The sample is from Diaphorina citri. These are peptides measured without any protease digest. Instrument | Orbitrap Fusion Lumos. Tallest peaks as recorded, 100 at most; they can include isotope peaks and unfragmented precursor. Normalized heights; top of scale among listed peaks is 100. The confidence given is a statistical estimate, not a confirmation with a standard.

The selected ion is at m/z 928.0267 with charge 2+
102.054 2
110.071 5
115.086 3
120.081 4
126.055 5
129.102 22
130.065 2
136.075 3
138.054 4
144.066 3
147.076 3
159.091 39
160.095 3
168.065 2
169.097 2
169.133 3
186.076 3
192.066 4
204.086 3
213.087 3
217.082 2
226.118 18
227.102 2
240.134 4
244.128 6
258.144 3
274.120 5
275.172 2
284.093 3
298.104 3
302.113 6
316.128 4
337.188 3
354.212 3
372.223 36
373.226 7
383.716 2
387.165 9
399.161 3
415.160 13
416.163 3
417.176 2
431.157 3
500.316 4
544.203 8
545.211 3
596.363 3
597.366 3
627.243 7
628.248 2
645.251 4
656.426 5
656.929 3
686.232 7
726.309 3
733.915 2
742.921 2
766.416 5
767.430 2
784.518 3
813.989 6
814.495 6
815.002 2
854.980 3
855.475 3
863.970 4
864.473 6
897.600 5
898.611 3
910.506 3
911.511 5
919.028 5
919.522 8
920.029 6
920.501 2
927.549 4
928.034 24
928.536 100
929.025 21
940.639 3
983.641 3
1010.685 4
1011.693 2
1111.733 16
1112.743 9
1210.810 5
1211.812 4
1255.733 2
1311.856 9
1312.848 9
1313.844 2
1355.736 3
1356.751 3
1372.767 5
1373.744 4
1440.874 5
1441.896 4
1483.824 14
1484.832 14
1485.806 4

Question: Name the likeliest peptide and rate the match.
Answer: [+42.0106]-ADWETVTILRKKPQK
Conf.: 99%
Other candidates: none

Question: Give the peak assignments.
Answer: 102.054 = E immonium, 129.102 = y1-H2O, 159.091 = W immonium, 160.095 = W immonium isotope, 226.118 = int. PQ, 258.144 = y2-NH3, 274.120 = int. DW-CO, 275.172 = y2, 302.113 = int. DW, 316.128 = int. WE, 354.212 = y3-H2O, 372.223 = y3, 373.226 = y3 isotope, 387.165 = a3, 415.160 = b3, 416.163 = b3 isotope, 417.176 = int. WET, 431.157 = int. DWE, 500.316 = y4, 544.203 = b4, 545.211 = b4 isotope, 627.243 = b5-H2O, 628.248 = b5-H2O isotope, 645.251 = b5, 656.426 = y11++, 656.929 = y11++ isotope, 726.309 = b6-H2O, 733.915 = b12-NH3++, 784.518 = y6, 813.989 = y13++, 814.495 = y13++ isotope, 815.002 = y13++ 2nd isotope, 854.980 = b14++, 855.475 = b14++ isotope, 897.600 = y7, 898.611 = y7 isotope, 919.028 = parent-H2O++, 919.522 = parent-NH3++, 920.029 = parent-NH3++ isotope, 1010.685 = y8, 1011.693 = y8 isotope, 1111.733 = y9, 1112.743 = y9 isotope, 1210.810 = y10, 1211.812 = y10 isotope, 1311.856 = y11, 1355.736 = b11, 1440.874 = y12, 1483.824 = b12, 1484.832 = b12 isotope

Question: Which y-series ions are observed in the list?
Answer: y2, y3, y4, y6, y7, y8, y9, y10, y11, y12 and y13.